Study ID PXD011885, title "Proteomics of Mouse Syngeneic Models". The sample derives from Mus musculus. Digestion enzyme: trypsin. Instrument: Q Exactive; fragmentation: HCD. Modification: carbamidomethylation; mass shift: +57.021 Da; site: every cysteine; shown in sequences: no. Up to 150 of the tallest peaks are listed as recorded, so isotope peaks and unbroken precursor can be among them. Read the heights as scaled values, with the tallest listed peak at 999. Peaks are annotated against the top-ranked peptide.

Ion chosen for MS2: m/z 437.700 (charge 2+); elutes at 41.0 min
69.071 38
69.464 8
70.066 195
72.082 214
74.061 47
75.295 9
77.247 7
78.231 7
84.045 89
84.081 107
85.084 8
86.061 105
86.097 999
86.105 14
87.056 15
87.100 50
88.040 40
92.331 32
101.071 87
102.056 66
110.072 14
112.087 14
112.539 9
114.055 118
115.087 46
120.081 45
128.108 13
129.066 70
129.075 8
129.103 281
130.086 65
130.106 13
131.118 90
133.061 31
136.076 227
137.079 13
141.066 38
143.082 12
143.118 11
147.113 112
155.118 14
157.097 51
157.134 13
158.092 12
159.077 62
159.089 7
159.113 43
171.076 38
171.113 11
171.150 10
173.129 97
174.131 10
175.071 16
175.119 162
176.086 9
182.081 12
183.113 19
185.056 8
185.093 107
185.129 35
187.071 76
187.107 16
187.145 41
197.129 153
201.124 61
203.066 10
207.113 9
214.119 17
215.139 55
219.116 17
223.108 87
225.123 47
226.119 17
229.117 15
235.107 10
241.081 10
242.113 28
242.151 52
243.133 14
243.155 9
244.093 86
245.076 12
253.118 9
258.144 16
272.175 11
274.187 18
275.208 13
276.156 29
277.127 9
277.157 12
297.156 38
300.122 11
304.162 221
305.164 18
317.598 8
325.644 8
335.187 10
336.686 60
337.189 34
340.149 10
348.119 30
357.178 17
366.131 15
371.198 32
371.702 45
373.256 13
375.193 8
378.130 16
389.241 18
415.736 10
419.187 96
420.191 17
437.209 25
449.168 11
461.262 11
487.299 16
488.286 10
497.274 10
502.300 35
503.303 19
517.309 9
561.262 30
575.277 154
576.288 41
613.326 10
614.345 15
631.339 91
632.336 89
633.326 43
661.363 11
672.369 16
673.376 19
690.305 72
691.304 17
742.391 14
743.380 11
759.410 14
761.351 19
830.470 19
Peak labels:
175.119 → y1 +R
304.162 → y2 +E
419.187 → y3 +D
575.277 → y5 +GV
690.305 → y6 +D
761.351 → y7 +A
114.055 → b1 +[+42.0106]-A
185.093 → b2 +A
300.122 → b3 +D
158.092 → y1-NH3
86.061 → a1
157.097 → a2
244.093 → int. ADG
72.082 → Imm-V
84.045 → Imm-E-H2O
88.040 → Imm-D
102.056 → Imm-E
112.087 → Imm-R-NH3
305.164 → y2 isotope
420.191 → y3 isotope
691.304 → y6 isotope
Top candidate: [+42.0106]-AADGVDER [firm]
Monoisotopic mass: 873.3828 Da
Backbone bonds with an ion: 6 of 7
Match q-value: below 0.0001
Order not shown by the fragments: G4-V5